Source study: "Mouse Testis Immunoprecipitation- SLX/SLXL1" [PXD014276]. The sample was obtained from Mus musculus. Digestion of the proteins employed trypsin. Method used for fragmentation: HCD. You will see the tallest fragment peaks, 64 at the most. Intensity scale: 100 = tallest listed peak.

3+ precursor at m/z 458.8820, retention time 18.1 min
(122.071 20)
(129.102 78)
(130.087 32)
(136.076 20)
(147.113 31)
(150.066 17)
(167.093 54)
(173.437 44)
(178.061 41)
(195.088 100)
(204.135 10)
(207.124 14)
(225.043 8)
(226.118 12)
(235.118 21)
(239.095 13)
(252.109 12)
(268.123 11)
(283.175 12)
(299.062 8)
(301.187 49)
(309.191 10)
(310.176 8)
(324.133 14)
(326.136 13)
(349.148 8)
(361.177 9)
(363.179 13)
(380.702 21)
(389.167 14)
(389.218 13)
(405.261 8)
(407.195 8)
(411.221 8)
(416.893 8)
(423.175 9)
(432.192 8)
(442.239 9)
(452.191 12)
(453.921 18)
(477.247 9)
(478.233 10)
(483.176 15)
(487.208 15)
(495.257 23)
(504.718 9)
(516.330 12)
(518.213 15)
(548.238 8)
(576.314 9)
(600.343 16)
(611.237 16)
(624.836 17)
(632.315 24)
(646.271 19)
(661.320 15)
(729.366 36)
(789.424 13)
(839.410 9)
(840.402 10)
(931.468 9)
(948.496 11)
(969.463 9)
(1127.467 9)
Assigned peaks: 195.088: b2 | 129.102: y1-H2O | 167.093: a2 | 729.366: y6 | 130.087: y1-NH3 | 147.113: y1 | 632.315: y5 | 495.257: y4 | 136.076: imm Y | 646.271: b6 | 518.213: b5 | 389.167: b4 | 363.179: int. QPH | 252.109: b3 | 452.191: int. GHEQ | 840.402: y7-NH3 | 478.233: y4-NH3 | 477.247: y4-H2O | 504.718: b9++ | 349.148: int. QGY | 310.176: y2
Suggested sequence: GHGHEQPHQGYK
Certainty: secure
Mods: none | Elemental formula: C59H83N21O18 | Theoretical neutral mass: 1373.6225 Da | Precursor error: +1.2 ppm | Share of listed intensity explained: 47% | Cleavages seen: 10 of 11 | Source protein: Coiled-coil domain containing 185 (Ccdc185, Q3V118) | Precursor neutral mass: 1373.624 Da | Residues the ladder does not order: G1-H2